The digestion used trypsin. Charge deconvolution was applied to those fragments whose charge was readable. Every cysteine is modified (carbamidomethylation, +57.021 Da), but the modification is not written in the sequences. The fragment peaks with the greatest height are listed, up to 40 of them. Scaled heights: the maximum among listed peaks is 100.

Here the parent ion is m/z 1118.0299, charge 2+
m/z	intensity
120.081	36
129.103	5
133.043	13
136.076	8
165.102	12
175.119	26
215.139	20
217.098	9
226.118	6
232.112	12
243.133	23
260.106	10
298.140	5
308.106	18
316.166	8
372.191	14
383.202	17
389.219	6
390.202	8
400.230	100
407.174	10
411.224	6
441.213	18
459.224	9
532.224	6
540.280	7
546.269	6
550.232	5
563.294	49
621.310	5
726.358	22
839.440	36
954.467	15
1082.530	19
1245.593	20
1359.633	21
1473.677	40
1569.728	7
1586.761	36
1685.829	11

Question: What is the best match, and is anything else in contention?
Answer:
* ELFCVLNNYQDLYYPQR, 99%

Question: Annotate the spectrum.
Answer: 400.230 y3; 563.294 y4; 1473.677 y11; 1586.761 y12; 839.440 y6; 120.081 F immonium; 175.119 y1; 243.133 b2; 726.358 y5; 1359.633 y10; 1245.593 y9; 215.139 a2; 1082.530 y8; 308.106 FC internal; 383.202 y3-NH3; 954.467 y7; 372.191 b3-H2O; 133.043 C(cam) immonium; 232.112 CV-CO internal; 1685.829 y13; 260.106 CV internal; 407.174 FCV internal; 136.076 Y immonium; 390.202 b3; 1569.728 y12-NH3; 546.269 y4-NH3; 532.224 b4-H2O; 226.118 PQ internal; 550.232 b4